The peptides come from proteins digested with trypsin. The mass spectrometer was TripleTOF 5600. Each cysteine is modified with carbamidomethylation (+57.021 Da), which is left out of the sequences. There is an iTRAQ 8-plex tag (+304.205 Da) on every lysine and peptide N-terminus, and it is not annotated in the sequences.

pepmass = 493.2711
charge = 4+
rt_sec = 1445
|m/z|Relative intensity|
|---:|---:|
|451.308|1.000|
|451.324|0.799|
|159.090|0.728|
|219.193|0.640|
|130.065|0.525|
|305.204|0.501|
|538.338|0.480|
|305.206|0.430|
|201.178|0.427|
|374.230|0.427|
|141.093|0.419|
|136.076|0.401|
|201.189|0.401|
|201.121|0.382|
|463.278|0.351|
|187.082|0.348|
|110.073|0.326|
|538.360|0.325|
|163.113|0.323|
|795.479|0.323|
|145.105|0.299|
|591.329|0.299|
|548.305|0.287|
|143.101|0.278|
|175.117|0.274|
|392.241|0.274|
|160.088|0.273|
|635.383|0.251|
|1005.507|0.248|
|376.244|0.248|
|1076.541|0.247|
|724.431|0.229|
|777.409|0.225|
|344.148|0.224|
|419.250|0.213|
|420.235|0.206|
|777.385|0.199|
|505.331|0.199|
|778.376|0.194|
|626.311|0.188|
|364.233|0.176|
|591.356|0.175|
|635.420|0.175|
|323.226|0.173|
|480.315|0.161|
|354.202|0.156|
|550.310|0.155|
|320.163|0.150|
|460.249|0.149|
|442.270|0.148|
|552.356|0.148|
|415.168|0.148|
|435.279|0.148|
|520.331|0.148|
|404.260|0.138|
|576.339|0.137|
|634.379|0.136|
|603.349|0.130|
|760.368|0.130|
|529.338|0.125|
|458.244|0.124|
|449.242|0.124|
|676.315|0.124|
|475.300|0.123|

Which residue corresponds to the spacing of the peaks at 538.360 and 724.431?
The spacing comes out at 186.071. That corresponds to tryptophan (W), residue mass 186.079.

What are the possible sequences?
SAQADIDAVAWSK
Conf.: 99%

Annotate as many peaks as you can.
451.324 [y1+]; 538.360 [y2+]; 724.431 [y3+]; 795.479 [y4+]; 392.241 [b1+]; 463.278 [b2+]; 591.329 [b3+]; 777.409 [b5+]; 1005.507 [b7+]; 1076.541 [b8+]; 520.331 [y2-H2O+]; 354.202 [y3-NH3++]; 760.368 [b5-NH3+]; 435.279 [a2+]; 344.148 [DID internal]; 159.090 [immonium W]; 305.206 [intact tag]

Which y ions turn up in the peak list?
y1, y2, y3 and y4.

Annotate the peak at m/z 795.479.
Peak at m/z 795.479, assigned y4+: the last 4 residues (AWSK), charge 1+.